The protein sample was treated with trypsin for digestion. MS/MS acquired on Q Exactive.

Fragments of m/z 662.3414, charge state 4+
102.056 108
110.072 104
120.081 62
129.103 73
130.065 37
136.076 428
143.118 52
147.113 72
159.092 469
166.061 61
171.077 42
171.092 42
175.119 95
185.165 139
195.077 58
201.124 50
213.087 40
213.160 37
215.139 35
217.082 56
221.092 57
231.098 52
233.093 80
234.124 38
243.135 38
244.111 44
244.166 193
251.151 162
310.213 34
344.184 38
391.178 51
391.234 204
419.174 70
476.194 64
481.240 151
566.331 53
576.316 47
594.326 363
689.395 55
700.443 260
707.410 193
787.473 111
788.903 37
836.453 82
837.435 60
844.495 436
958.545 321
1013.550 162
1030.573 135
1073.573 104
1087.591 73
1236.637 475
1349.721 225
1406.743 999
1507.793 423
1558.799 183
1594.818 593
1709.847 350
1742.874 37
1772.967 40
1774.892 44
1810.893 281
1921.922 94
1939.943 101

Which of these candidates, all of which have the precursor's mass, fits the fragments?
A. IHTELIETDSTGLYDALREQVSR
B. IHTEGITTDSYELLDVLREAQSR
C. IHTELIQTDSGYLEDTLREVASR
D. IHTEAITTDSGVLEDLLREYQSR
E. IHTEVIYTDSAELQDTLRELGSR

A fits best.

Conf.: secure, 99%
Ion assignments: imm(E) 102.056; imm(H) 110.072; imm(Y) 136.076; y1 175.119; internal TE-H2O 213.087; internal EL-CO 215.139; internal TD 217.082; internal TE 231.098; internal EL 243.135; b2 251.151; internal TEL 344.184; b4 481.240; a5 566.331; b5-H2O 576.316; b5 594.326; b6-H2O 689.395; b6 707.410; y14-H2O^2 788.903; b7 836.453; y8 958.545; y9 1073.573; y10 1236.637; y11 1349.721; y12 1406.743; y13 1507.793; y14 1594.818; y15 1709.847; y16 1810.893; y17-H2O 1921.922; y17 1939.943